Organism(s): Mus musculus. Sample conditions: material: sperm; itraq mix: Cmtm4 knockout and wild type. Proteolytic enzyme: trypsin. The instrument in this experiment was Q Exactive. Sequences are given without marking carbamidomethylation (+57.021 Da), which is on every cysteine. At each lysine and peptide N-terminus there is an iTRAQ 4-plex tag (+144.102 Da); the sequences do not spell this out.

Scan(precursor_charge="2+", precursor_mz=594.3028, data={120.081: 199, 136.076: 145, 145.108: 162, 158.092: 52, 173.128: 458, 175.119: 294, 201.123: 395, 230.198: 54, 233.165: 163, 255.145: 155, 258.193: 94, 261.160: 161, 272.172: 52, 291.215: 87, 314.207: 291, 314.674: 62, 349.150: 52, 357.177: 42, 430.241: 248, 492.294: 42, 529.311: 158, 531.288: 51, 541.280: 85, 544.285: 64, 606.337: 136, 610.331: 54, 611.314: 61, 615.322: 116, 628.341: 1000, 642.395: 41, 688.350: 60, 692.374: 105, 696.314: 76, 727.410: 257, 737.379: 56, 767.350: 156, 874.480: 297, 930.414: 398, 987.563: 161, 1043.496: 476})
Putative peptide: LYANMFER [firm]
PTMs: only the fixed ones; Molecular formula: C51[13C]3H82N13[15N]O14S; Calculated mass: 1186.5927 Da; Intensity explained: 27%; Bonds covered: 6 of 7; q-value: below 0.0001; Organism: Mus musculus; Precursor neutral mass: 1186.591 Da; Order taken from the database: F6-E7
Fragment assignments: 120.081 Imm-F, 136.076 Imm-Y, 145.108 whole tag, 158.092 y1-NH3+, 175.119 y1+, 230.198 a1+, 258.193 b1+, 349.150 internal-YAN, 492.294 b3+, 606.337 b4+, 696.314 y5+, 737.379 b5+, 767.350 y6+, 930.414 y7+